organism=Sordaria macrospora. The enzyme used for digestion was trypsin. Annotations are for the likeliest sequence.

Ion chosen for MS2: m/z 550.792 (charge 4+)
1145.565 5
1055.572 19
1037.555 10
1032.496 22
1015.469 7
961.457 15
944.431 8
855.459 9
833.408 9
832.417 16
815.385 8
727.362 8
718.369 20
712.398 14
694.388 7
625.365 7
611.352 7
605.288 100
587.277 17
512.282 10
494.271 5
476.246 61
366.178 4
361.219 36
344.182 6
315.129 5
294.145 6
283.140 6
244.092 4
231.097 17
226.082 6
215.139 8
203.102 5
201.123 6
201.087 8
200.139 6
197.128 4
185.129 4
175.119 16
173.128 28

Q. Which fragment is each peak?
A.
173.128,a2
175.119,y1
185.129,internal IA
197.128,internal TL-18
201.087,internal AE
201.123,b2
203.102,internal TE-28
215.139,internal TL
226.082,internal EN-18
231.097,internal TE
244.092,internal EN
283.140,internal PGQ
294.145,y5-18^2
315.129,internal AEN
344.182,internal LTE
361.219,y3
476.246,y4
587.277,y5-18
605.288,y5
611.352,b6
694.388,b7-18
712.398,b7
718.369,y6
815.385,y7-17
832.417,y7
944.431,y8-17
961.457,y8
1015.469,y9-17
1032.496,y9
1037.555,b10-18
1055.572,b10

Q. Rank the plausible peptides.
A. {"SIKPGQTLTEIAENIEDSVR": "99%"}

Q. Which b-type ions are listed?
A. b2, b6, b7 and b10.